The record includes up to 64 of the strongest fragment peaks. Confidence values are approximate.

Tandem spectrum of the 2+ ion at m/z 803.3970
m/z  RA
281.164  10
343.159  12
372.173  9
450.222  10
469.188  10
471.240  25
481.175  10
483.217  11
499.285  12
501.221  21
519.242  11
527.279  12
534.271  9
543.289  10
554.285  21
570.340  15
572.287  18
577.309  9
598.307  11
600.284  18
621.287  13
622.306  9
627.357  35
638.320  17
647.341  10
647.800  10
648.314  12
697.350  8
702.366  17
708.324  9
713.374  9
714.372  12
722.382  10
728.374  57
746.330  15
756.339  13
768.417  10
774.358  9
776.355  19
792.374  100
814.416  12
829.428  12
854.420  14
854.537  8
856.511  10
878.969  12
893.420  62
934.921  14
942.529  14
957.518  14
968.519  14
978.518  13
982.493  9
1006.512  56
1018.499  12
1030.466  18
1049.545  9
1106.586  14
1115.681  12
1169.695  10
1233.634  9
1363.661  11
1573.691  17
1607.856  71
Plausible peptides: {"EIEEVLTPEM(ox)LMR": "60%", "EIEEVLTPEMLM(ox)R": "40%"}
The fragments leave the site open.
Organism: Homo sapiens
Observed mass: 1604.779 Da
Annotated peaks for the leading candidate: 792.374: y6+, 893.420: y7+, 1006.512: y8+, 1363.661: y11+, 372.173: b3+, 501.221: b4+, 600.284: b5+, 713.374: b6+, 814.416: b7+, 728.374: y6-CH4SO+, 774.358: y6-H2O+, 829.428: y7-CH4SO+, 483.217: b4-H2O+

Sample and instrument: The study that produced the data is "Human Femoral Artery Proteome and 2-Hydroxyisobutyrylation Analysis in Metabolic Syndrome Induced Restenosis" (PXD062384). The material is from Homo sapiens. Proteolytic enzyme: trypsin. The spectra were recorded on timsTOF Pro. Where isotope peaks gave a fragment's charge, it was converted to its singly charged m/z.